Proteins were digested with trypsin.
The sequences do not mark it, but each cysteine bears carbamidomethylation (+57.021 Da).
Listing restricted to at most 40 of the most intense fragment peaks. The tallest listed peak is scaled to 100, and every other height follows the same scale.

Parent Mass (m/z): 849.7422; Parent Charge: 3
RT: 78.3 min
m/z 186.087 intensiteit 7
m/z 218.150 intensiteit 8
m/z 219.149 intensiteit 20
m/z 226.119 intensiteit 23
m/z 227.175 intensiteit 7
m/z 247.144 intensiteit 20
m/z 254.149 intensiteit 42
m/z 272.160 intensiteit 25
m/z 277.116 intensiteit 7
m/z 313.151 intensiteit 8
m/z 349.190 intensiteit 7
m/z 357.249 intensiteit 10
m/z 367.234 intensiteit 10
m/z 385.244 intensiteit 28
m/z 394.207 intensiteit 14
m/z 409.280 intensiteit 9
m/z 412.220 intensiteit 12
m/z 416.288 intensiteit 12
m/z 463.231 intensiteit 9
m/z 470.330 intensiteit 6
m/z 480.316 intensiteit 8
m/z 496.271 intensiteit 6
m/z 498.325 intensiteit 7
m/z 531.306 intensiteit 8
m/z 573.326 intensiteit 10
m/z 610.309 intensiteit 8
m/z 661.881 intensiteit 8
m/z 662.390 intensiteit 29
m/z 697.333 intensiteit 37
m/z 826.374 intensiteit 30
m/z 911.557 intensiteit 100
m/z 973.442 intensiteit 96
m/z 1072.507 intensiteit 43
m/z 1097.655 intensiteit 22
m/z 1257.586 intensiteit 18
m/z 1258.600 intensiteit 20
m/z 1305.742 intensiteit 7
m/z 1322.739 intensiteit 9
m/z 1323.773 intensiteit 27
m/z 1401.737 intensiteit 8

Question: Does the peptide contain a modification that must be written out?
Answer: No modifications to list.

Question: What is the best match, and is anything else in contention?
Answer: ASIILYGDGASNQGQVFESFNMAK, very high

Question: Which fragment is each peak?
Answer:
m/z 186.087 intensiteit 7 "internal QG"
m/z 218.150 intensiteit 8 "y2"
m/z 219.149 intensiteit 20 "internal VF-CO"
m/z 226.119 intensiteit 23 "unassigned"
m/z 227.175 intensiteit 7 "internal II"
m/z 247.144 intensiteit 20 "internal VF"
m/z 254.149 intensiteit 42 "b3-H2O"
m/z 272.160 intensiteit 25 "b3"
m/z 277.116 intensiteit 7 "internal FE"
m/z 313.151 intensiteit 8 "unassigned"
m/z 349.190 intensiteit 7 "y3"
m/z 357.249 intensiteit 10 "a4"
m/z 367.234 intensiteit 10 "b4-H2O"
m/z 385.244 intensiteit 28 "b4"
m/z 394.207 intensiteit 14 "unassigned"
m/z 409.280 intensiteit 9 "unassigned"
m/z 412.220 intensiteit 12 "unassigned"
m/z 416.288 intensiteit 12 "unassigned"
m/z 463.231 intensiteit 9 "y4"
m/z 470.330 intensiteit 6 "a5"
m/z 480.316 intensiteit 8 "b5-H2O"
m/z 496.271 intensiteit 6 "unassigned"
m/z 498.325 intensiteit 7 "b5"
m/z 531.306 intensiteit 8 "unassigned"
m/z 573.326 intensiteit 10 "unassigned"
m/z 610.309 intensiteit 8 "y5"
m/z 661.881 intensiteit 8 "unassigned"
m/z 662.390 intensiteit 29 "unassigned"
m/z 697.333 intensiteit 37 "y6"
m/z 826.374 intensiteit 30 "y7"
m/z 911.557 intensiteit 100 "unassigned"
m/z 973.442 intensiteit 96 "y8"
m/z 1072.507 intensiteit 43 "y9"
m/z 1097.655 intensiteit 22 "unassigned"
m/z 1257.586 intensiteit 18 "y11"
m/z 1258.600 intensiteit 20 "y11 13C"
m/z 1305.742 intensiteit 7 "unassigned"
m/z 1322.739 intensiteit 9 "unassigned"
m/z 1323.773 intensiteit 27 "unassigned"
m/z 1401.737 intensiteit 8 "unassigned"

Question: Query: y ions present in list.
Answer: y2, y3, y4, y5, y6, y7, y8, y9 and y11.